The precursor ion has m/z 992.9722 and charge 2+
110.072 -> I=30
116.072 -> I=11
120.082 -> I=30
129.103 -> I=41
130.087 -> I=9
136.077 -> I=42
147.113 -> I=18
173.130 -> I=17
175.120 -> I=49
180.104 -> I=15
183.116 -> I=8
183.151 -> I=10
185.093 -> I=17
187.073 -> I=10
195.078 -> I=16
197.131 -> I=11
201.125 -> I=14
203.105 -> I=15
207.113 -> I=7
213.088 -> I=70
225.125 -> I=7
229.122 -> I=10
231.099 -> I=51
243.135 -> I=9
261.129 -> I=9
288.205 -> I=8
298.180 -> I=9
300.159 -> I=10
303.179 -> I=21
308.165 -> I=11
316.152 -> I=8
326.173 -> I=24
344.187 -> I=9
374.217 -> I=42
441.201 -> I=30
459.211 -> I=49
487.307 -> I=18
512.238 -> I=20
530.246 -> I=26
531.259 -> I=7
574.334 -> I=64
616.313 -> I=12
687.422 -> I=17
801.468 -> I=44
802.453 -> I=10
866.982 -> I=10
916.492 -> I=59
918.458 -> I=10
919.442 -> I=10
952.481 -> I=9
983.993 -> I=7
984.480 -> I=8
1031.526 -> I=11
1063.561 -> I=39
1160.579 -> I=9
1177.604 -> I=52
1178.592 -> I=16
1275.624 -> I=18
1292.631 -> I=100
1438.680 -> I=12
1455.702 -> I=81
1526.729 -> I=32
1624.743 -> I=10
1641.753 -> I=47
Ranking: {"[Acetyl]-TSIDAYDNFDNISLAQR": "75%", "something else": "25%"}
Precursor neutral mass: 1983.930 Da
Peak labels: a1 = 116.07, immonium F = 120.08, immonium Y = 136.08, internal SI-CO = 173.13, y1 = 175.12, internal SI-H2O = 183.12, internal DA = 187.07, internal SI = 201.13, a2 = 203.11, b2-H2O = 213.09, internal ID = 229.12, b2 = 231.10, internal IDA = 300.16, y2 = 303.18, internal SID = 316.15, b3-H2O = 326.17, b3 = 344.19, y3 = 374.22, b4-H2O = 441.20, b4 = 459.21, y4 = 487.31, b5-H2O = 512.24, b5 = 530.25, y5 = 574.33, y6 = 687.42, y7 = 801.47, y8 = 916.49, y9 = 1063.56, y10-NH3 = 1160.58, y10 = 1177.60, y11 = 1292.63, y12-NH3 = 1438.68, y12 = 1455.70, y13 = 1526.73, y14-NH3 = 1624.74, y14 = 1641.75

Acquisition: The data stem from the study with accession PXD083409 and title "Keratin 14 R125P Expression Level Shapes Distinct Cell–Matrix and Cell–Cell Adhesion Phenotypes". Species: Homo sapiens. Conditions of this sample: material: integrin adhesion complexes from keratinocytes; time: 72 h culture; extract: DTBP-crosslinked integrin adhesion complex isolation, in-gel trypsin digestion. The digesting enzyme was trypsin. Analysis was carried out on Q Exactive HF.